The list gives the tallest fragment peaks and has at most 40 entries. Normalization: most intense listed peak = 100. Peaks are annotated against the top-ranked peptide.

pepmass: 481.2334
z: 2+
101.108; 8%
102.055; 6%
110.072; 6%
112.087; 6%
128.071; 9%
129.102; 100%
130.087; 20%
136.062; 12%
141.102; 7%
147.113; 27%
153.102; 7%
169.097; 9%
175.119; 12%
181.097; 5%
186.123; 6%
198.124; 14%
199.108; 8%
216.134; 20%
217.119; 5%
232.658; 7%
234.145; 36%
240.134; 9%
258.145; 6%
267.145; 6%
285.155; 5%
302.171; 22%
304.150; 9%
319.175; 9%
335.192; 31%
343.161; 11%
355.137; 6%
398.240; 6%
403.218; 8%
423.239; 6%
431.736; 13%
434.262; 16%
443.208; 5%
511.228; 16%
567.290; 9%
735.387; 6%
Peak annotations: 101.108 [a1] | 129.102 [y1-18] | 130.087 [y1-17] | 147.113 [y1] | 216.134 [y2-98] | 735.387 [y6-98]
Potential peptides:
#1 KLKM[Oxidation]MS[Phospho]K, probability 60%
#2 KLKMM[Oxidation]S[Phospho]K, probability 40%

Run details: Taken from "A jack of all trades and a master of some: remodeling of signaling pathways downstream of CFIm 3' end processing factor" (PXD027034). The sample analysed here came from Homo sapiens. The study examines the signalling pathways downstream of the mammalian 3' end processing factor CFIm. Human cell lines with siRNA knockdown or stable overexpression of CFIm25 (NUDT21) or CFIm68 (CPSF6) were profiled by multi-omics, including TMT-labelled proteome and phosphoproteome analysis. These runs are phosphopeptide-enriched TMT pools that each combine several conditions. Experimental condition: material: cultured cells (cell line). The mass spectrometer was Q Exactive HF.